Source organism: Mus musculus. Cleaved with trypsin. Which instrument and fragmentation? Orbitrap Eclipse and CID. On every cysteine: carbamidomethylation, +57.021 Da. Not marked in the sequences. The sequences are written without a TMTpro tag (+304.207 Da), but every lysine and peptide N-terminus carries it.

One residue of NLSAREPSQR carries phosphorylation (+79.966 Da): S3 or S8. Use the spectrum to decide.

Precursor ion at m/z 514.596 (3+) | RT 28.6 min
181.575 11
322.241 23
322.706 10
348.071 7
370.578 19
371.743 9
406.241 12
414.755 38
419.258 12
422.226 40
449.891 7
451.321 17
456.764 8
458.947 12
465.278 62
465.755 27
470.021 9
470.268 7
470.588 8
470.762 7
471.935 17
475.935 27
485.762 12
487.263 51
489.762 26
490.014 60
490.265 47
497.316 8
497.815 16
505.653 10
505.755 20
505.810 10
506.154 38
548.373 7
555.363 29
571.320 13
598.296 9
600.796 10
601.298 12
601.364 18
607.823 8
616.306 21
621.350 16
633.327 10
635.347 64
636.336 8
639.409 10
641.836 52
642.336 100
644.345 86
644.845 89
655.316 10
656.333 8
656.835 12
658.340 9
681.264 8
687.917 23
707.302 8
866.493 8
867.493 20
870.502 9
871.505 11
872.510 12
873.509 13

Evidence: y7^2 at 422.226, y4 at 487.263 and y5 at 616.306. Fits S3. Does not fit S8. The modification is on S3: NLS(+79.97)AREPSQR.

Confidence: 0.99
Fragment matches:
487.263  y4
616.306  y5
422.226  y7^2
419.258  b1
598.296  y5-18
601.364  b3-98
414.755  b5-98^2
571.320  b8-98^2
635.347  b9-98^2